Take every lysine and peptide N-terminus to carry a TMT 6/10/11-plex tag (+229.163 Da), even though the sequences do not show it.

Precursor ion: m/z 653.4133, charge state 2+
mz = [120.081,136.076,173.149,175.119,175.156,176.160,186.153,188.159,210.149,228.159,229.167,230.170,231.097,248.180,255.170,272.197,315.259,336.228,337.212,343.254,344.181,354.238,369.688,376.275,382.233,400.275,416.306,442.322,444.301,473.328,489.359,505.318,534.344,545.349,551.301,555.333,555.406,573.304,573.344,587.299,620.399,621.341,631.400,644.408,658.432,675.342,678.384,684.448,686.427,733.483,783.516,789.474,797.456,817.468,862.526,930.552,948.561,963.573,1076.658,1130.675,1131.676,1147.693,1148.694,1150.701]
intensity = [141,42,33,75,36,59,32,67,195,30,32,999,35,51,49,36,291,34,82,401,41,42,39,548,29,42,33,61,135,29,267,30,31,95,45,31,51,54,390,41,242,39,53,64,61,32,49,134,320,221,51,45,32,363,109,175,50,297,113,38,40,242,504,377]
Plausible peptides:
  LTELMLK [99%]
PTMs: only the fixed ones | Error: -1.8 ppm | Bonds covered: 6 of 6 | Source protein: NADPH:adrenodoxin oxidoreductase, mitochondrial (dare, Q9V3T9) | Location: 268-274 | Species: Drosophila melanogaster | Order not fixed by the main ion series: none
What each peak is: 230.170 = intact tag, 231.097 = int TE, 315.259 = a1, 343.254 = b1, 344.181 = int TEL, 376.275 = y1, 416.306 = a2, 444.301 = b2, 489.359 = y2, 545.349 = a3, 555.333 = b3-H2O, 573.344 = b3, 620.399 = y3, 644.408 = parent-H2O^2+, 658.432 = a4, 686.427 = b4, 733.483 = y4, 789.474 = a5, 817.468 = b5, 862.526 = y5, 930.552 = b6, 963.573 = y6

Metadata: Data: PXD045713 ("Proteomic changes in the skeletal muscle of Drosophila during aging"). The material is from Drosophila melanogaster. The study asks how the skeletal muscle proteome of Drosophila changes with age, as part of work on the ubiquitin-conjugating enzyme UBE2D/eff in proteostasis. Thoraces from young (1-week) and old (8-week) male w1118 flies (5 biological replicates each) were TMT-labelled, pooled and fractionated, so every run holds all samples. Proteolytic enzyme: trypsin. Instrument: Orbitrap Fusion, HCD.